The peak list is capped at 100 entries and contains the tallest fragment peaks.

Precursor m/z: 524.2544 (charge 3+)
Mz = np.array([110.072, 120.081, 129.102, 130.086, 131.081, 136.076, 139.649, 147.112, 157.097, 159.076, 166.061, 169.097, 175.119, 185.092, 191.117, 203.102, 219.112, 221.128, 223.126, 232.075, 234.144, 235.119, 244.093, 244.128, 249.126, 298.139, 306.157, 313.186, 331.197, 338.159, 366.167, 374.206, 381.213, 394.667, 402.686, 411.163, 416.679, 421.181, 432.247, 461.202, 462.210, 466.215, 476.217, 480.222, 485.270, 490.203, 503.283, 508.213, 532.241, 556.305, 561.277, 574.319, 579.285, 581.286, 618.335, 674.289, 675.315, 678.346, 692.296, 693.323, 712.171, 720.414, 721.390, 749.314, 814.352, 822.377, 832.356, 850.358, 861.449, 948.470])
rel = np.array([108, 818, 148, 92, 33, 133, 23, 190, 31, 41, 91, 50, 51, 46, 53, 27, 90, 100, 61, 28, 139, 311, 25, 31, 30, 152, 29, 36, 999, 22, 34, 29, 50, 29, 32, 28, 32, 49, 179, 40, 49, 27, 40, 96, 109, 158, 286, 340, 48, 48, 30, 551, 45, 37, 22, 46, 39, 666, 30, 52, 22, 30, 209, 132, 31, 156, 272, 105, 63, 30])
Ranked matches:
1) EVHNVNEAPAEYAK: 99%
Molecular formula: C68H103N19O24; Calculated mass: 1569.7423 Da; Precursor mass error: -0.6 ppm; Share of listed intensity explained: 26%; Bonds covered: 8 of 13; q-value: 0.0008; Protein's organism: Verticillium dahliae; Measured neutral mass: 1569.741 Da; Stretches of unproven order: E1-N4, A10-E11, Y12-A13
Peak labels: 110.072 (Imm-H), 129.102 (y1-18), 130.086 (y1-17), 136.076 (Imm-Y), 147.112 (y1), 298.139 (internal-EAP), 338.159 (b6-18^2+), 381.213 (y3), 402.686 (b7-18^2+), 461.202 (internal-PAEY), 462.210 (b4-18), 480.222 (b4), 532.241 (internal-PAEYA), 561.277 (b5-18), 579.285 (b5), 581.286 (y5), 675.315 (b6-18), 678.346 (y6), 693.323 (b6), 822.377 (b7)

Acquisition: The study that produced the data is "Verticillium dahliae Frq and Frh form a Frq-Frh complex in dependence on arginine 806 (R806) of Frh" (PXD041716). The sample was sourced from Verticillium dahliae JR2. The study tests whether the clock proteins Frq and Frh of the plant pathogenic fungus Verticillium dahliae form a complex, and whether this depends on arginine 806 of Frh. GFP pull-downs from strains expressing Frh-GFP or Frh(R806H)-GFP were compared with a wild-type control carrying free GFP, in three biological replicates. For digestion, trypsin was used. Recorded on Q Exactive HF. Where isotope peaks gave a fragment's charge, it was converted to its singly charged m/z.